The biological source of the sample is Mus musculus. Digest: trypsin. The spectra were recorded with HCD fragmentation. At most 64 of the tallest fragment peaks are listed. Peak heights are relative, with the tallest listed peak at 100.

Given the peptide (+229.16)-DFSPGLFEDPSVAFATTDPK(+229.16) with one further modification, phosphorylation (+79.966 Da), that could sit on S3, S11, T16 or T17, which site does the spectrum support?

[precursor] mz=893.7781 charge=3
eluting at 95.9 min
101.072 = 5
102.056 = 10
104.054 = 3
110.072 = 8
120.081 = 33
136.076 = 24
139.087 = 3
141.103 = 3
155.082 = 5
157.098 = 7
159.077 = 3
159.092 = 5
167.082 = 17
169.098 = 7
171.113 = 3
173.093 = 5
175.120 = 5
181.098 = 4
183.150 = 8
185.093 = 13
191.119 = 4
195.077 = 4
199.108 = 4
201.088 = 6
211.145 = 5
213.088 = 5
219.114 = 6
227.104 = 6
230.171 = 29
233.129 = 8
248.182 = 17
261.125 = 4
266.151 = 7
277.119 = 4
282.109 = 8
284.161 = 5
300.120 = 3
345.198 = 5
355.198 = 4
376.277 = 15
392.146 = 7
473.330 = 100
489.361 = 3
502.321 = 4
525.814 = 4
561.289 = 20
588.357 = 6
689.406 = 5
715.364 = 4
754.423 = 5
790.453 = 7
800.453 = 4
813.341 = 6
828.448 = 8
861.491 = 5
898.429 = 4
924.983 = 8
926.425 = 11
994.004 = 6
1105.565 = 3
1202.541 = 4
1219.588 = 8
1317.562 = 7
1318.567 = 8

b5 at 813.341, b6 at 926.425 and b9 at 1317.562: consistent with S3, not with S11. Compatible with y5 at 790.453, b6 at 926.425 and b9 at 1317.562: S3. Not compatible: T16. Supporting ion data: y5 at 790.453, b6 at 926.425 and b9 at 1317.562. Fit: S3, not T17. S3 is the site: (+229.16)-DFS(+79.97)PGLFEDPSVAFATTDPK(+229.16).

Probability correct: 0.99
Peaks accounted for: {"376.277": "y1", "473.330": "y2", "588.357": "y3", "689.406": "y4", "790.453": "y5", "861.491": "y6", "345.198": "b1", "813.341": "b5", "926.425": "b6", "1202.541": "b8", "1317.562": "b9", "924.983": "y15-H2O²⁺", "561.289": "b3-H3PO4", "715.364": "b5-H3PO4", "828.448": "b6-H3PO4", "1219.588": "b9-H3PO4", "898.429": "a6", "155.082": "int PG", "157.098": "int PS-CO", "167.082": "int PS-H2O", "171.113": "int GL", "173.093": "int AT", "185.093": "int PS", "191.119": "int AF-CO", "213.088": "int DP", "219.114": "int AF", "266.151": "int PSV-H2O", "277.119": "int FE", "282.109": "int DPS-H2O", "284.161": "int PSV", "300.120": "int DPS", "355.198": "int PSVA", "392.146": "int FED", "102.056": "imm E", "120.081": "imm F", "230.171": "whole tag", "1318.567": "b9 13C"}